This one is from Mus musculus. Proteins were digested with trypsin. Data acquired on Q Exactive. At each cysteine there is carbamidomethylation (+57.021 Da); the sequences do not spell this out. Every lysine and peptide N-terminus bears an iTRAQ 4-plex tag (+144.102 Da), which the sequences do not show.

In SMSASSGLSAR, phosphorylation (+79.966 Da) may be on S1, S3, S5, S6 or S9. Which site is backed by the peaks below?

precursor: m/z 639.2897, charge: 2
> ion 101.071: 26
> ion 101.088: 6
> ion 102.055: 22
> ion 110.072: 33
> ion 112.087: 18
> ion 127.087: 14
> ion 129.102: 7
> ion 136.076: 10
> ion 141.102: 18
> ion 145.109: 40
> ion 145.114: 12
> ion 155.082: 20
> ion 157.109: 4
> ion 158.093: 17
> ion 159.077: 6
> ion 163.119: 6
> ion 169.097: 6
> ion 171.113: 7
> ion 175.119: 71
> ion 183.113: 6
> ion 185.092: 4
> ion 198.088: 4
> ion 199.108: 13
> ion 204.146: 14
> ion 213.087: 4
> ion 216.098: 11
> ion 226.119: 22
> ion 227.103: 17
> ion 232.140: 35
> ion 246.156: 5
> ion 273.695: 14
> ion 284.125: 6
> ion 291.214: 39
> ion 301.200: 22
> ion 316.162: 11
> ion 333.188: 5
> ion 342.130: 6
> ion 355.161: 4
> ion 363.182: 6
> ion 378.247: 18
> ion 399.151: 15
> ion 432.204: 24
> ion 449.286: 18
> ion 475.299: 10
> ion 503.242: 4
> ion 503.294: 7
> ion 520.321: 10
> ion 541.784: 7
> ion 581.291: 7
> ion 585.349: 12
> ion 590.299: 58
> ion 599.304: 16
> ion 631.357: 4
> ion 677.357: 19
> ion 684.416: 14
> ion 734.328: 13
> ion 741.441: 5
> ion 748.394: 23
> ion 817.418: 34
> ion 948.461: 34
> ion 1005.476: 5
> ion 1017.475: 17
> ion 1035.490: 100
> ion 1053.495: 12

Result: site S3, SMS[Phospho]ASSGLSAR. b1 at 232.140 and b2 at 363.182: consistent with S3, not with S1. The modification must be on S3, not on S5, to fit y7 at 677.357 and y8 at 748.394. The ions y7 at 677.357 and y8 at 748.394 fit S3 and not S6.

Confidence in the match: secure, 99%
Fragment matches: y1 (175.119) | y2 (246.156) | y3 (333.188) | y5 (503.294) | y7 (677.357) | y8 (748.394) | b1 (232.140) | b2 (363.182) | y1-H2O (157.109) | y1-NH3 (158.093) | y3-NH3 (316.162) | y9-H3PO4 (817.418) | y10-H3PO4 (948.461) | b3-H3PO4 (432.204) | b4-H3PO4 (503.242) | b7-H3PO4 (734.328) | b10-H3PO4 (1005.476) | a1 (204.146) | precursor-H3PO4(2+) (590.299) | Imm-R-NH3 (112.087) | intact tag (145.109)